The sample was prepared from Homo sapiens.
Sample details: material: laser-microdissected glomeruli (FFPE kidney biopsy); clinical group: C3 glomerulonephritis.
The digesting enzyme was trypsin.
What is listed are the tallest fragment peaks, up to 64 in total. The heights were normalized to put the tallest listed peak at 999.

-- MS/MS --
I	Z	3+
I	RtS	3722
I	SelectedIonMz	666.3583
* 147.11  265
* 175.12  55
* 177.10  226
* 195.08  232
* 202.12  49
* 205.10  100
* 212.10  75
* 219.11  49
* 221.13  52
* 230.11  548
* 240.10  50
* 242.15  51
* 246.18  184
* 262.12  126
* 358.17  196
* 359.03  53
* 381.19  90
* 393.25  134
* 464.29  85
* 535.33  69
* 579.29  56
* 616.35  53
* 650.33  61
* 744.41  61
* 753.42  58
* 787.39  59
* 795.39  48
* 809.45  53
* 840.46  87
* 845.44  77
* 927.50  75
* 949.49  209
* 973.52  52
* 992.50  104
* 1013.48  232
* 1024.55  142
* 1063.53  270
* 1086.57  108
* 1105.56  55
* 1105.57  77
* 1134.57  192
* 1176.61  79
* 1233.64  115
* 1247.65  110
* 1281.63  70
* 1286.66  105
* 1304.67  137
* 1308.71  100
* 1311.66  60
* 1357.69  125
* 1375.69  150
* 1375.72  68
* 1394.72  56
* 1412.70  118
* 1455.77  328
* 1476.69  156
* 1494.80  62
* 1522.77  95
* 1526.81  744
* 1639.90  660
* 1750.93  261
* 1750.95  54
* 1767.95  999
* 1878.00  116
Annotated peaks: y1 at 147.11; a2 at 202.12; b2-H2O at 212.10; int(AF) at 219.11; b2 at 230.11; int(QL) at 242.15; y2 at 246.18; b3 at 358.17; y3 at 393.25; y4 at 464.29; y5 at 535.33; y7 at 753.42; y8 at 840.46; y9 at 927.50; b8 at 973.52; y10 at 1024.55; y12 at 1308.71; y13 at 1455.77; y14 at 1526.81; y15 at 1639.90; y16-NH3 at 1750.93; y16 at 1767.95; y17-H2O at 1878.00
Sequence: TQQLAFRQPSSAFAAFVK (confident)
Modifications: none; Molecular formula: C92H141N25O25; Theoretical neutral mass: 1996.0530 Da; Precursor mass error: +0.0 ppm; Intensity explained: 56%; Backbone bonds with an ion: 14 of 17; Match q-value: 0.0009; From protein: Complement C3 (C3, P01024); Residues: 1054-1071; Taxon: Homo sapiens; Measured neutral mass: 1996.053 Da; Peptide ends: one end was not made by the enzyme